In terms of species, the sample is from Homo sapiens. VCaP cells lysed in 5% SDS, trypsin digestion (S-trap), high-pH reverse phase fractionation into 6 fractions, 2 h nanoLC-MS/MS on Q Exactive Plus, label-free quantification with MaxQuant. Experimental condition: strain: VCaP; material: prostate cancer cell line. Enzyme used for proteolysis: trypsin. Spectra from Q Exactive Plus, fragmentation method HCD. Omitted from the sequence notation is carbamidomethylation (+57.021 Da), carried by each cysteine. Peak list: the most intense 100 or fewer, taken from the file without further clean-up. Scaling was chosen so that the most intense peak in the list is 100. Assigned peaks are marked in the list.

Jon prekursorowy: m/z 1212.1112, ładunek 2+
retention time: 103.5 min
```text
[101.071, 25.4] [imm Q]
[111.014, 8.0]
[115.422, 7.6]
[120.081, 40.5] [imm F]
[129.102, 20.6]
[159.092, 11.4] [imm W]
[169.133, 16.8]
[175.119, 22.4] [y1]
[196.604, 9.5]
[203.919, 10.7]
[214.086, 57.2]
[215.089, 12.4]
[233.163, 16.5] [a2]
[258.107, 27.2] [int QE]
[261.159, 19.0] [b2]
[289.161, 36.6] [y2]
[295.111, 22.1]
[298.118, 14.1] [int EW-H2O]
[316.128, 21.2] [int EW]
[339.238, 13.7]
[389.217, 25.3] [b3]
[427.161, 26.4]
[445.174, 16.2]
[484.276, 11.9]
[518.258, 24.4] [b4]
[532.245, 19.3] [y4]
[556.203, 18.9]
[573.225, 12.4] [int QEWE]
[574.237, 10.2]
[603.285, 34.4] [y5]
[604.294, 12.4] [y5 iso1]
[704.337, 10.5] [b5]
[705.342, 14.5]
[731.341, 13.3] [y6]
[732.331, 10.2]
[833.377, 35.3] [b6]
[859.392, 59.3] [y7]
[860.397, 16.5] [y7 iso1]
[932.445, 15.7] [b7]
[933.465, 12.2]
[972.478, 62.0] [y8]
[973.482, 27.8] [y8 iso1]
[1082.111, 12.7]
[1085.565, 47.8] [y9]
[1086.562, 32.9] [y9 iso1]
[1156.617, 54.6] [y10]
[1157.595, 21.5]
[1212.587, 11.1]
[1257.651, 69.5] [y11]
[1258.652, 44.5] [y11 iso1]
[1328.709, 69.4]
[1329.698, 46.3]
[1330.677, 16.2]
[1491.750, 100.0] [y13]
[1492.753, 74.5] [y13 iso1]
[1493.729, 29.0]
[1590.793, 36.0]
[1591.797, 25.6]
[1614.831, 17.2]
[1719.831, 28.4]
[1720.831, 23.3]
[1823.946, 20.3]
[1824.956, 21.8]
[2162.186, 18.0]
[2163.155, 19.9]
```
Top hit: FLQEWEVYATALLQQANENR
P(correct): 99%
Theoretical neutral mass: 2422.1917 Da
Error: +6.7 ppm
Matched intensity: 59%
Backbone bonds with an ion: 16 of 19
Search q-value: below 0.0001
Species: Homo sapiens
Neutral mass: 2422.208 Da
Order not fixed by the main ion series: F1-L2, Y8-A9, N17-E18